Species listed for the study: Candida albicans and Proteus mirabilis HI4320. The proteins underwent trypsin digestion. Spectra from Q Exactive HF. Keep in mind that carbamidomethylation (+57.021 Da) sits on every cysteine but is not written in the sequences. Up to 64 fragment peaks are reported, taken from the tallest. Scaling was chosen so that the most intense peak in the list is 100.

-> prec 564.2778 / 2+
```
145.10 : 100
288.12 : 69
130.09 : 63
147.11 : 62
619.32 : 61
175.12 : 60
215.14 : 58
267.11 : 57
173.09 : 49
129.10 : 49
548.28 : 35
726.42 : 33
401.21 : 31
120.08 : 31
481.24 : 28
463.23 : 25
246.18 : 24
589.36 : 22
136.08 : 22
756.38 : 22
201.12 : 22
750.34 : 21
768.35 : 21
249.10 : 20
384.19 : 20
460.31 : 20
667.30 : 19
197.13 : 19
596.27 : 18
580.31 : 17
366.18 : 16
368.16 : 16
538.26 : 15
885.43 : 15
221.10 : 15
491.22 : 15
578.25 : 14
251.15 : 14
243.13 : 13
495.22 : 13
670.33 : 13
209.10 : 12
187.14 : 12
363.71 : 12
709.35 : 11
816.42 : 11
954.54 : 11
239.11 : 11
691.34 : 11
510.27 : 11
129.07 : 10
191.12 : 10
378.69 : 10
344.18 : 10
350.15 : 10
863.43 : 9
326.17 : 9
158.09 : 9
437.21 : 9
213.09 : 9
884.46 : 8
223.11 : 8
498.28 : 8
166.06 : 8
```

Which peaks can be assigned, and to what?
{"y1+ +R": 175.12, "y3+ +PE": 401.21, "y4+ +F": 548.28, "y5+ +A": 619.32, "y6+ +H": 756.38, "y6++": 378.69, "y7+ +E": 885.43, "b2+ +EI": 243.13, "y1-NH3+": 158.09, "y3-NH3+": 384.19, "b4-H2O+": 491.22, "a2+": 215.14, "a3+": 344.18, "imm. F": 120.08}

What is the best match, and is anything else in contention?
EIEHAFPER (very high)
Likely also present: TADIHETLVK [z=2] - y1+ 147.11, b2+ 173.09, y2+ 246.18, b3+ 288.12, y4+ 460.31, b5+ 538.26, y5+ 589.36, b6+ 667.30, y6+ 726.42, b7+ 768.35